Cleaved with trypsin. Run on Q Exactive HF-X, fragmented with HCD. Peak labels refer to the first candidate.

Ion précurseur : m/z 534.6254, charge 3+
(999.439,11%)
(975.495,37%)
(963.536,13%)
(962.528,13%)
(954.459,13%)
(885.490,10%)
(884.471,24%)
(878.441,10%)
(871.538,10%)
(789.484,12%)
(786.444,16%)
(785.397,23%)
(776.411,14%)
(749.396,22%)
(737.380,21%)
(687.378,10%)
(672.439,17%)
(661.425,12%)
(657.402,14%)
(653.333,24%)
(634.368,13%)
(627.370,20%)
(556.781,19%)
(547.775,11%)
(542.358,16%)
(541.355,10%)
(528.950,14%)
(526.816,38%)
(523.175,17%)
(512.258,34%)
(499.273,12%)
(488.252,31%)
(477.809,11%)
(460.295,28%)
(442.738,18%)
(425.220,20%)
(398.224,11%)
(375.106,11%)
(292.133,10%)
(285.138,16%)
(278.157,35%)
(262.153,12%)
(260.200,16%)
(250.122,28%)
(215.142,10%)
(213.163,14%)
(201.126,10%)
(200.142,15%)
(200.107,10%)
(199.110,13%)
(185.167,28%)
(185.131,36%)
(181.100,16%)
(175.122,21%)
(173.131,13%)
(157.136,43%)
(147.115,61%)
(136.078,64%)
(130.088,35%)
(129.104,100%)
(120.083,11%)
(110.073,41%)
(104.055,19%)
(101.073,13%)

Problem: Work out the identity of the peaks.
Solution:
147.115 y(1) +K
278.157 y(2) +M
634.368 y(6)
749.396 y(7) +N(+0.98)
878.441 y(8) +E
975.495 y(9) +P
488.252 y(9)(2+)
737.380 y(13)(2+)
627.370 b(5)
556.781 b(10)(2+)
129.104 y(1)-18
130.088 y(1)-17
547.775 b(10)-18(2+)
528.950 precursor-17(3+)
398.224 internal IFH
499.273 internal TIFH
104.055 imm M
110.073 imm H
120.083 imm F

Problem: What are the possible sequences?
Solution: {"KTIFHPEN(+0.98)GSVIMK": "very high"}

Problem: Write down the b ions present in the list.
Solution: b5 and b10.

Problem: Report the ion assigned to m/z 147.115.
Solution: The signal at m/z 147.115 is annotated y(1): the last residue (K), charge 1+.